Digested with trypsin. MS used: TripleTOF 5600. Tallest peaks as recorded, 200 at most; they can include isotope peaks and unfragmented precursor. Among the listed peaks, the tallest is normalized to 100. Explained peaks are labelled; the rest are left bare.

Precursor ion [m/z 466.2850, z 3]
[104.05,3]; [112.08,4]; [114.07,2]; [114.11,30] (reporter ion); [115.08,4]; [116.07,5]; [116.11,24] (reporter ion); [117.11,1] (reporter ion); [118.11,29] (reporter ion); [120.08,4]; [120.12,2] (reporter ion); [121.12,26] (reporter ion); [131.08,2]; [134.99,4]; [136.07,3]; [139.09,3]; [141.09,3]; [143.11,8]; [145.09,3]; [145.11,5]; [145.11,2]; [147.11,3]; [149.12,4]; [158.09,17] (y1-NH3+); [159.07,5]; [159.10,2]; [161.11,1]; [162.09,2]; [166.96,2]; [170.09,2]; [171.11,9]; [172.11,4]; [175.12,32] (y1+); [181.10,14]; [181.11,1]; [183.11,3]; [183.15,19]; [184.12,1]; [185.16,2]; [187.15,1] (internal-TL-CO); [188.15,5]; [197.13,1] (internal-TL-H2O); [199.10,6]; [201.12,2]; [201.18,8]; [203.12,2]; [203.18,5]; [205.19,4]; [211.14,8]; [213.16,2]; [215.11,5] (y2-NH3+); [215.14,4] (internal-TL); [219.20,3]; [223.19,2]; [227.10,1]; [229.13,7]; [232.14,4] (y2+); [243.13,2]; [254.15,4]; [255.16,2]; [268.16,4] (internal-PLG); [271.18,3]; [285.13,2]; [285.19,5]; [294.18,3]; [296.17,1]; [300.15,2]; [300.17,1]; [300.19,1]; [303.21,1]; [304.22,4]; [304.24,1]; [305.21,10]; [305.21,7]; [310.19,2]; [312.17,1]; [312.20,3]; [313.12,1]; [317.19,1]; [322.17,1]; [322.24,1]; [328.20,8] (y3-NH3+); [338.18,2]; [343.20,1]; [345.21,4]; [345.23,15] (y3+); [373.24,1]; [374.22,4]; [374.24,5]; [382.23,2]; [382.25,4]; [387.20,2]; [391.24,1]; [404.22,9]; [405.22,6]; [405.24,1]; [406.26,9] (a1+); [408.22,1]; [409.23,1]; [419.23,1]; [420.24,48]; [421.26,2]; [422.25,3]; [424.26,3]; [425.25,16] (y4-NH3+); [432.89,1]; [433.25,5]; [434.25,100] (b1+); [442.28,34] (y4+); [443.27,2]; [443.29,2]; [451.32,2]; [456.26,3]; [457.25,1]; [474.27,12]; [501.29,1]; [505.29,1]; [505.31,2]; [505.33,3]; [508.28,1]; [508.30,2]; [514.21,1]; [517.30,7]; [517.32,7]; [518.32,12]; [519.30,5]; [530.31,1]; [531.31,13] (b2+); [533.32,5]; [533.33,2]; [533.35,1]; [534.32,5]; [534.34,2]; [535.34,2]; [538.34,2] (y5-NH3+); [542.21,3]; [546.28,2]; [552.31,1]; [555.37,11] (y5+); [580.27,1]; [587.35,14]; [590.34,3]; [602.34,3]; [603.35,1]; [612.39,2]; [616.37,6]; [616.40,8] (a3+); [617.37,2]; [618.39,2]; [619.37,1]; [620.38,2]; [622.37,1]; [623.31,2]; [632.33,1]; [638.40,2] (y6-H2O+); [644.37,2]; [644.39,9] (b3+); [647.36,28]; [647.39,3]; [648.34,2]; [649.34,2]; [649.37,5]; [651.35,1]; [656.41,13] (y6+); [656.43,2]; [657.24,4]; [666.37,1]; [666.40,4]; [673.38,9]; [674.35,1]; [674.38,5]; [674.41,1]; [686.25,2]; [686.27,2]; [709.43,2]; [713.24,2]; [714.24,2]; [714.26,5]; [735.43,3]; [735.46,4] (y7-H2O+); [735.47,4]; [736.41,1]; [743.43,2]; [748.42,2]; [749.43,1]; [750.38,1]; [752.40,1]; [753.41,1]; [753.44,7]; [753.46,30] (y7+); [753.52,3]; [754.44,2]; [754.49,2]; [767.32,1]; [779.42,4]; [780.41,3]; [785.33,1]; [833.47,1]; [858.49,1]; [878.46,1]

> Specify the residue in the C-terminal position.
Arginine, i.e. R.

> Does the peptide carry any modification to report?
Yes: an iTRAQ 8-plex tag on the N-terminus.

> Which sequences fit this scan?
(itraq8)-EPLPTLPLGR (prob. 0.99)

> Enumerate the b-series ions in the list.
b1, b2 and b3.

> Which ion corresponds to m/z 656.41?
The peak at m/z 656.41 comes from y6+, that is, the last 6 residues (TLPLGR), charge 1+.